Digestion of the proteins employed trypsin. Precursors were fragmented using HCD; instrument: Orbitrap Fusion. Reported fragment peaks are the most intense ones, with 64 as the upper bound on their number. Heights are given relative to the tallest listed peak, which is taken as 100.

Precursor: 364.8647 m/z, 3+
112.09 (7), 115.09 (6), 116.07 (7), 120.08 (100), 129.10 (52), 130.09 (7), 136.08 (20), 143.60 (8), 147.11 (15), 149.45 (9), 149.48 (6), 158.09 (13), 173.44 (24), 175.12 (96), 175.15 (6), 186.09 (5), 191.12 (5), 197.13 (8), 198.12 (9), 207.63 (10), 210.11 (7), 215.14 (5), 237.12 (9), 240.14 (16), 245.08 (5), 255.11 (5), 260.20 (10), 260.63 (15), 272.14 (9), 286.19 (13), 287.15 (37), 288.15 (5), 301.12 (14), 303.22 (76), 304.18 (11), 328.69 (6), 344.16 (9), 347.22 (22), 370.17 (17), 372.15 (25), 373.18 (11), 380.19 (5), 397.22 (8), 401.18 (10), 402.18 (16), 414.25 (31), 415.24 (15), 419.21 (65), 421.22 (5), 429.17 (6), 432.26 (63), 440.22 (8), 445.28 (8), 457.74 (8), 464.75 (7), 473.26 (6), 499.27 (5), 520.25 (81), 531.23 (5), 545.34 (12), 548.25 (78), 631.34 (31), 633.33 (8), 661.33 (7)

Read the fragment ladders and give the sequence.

Neutral precursor mass: 1091.572 Da, from m/z 364.8647 at charge 3+.

Beginning at water plus a proton (19.018), read the y ions from the C-terminus:
y1 175.12: +156.10 = R
y2 303.22: +128.10 = K
y3 432.26: +129.04 = E
y4 545.34: +113.08 = L/I
Intact peptide (MH+) less the final y ion: 547.24 = a gap, not read here

b-ion ladder, read starting at the N-terminus, from a single proton (1.007):
b2 304.18: +303.17 = tentatively F + R, order unknown
b3 419.21: +115.03 = D
b4 548.25: +129.04 = E
b5 661.33: +113.08 = L/I
MH+ - H2O - last b ion: 413.24 = a gap, not read here

That gives [gap 303.17]DELEKR; these steps do not settle the rest. Any L could be I.

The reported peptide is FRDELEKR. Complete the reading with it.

303.17 = FR (calculated 303.170)
The peptide's calculated mass is 1091.572 Da.

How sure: secure, 99%
Peak identities:
112.09	immonium R-NH3
120.08	immonium F
143.60	y2-NH3^2+
158.09	y1-NH3
175.12	y1
207.63	y3-H2O^2+
210.11	b3^2+
245.08	internal-DE
286.19	y2-NH3
287.15	b2-NH3
303.22	y2
304.18	b2
328.69	y5-H2O^2+
401.18	internal-RDE
402.18	b3-NH3
414.25	y3-H2O
419.21	b3
432.26	y3
464.75	y7-NH3^2+
473.26	y7^2+
520.25	a4
531.23	b4-NH3
545.34	y4
548.25	b4
661.33	b5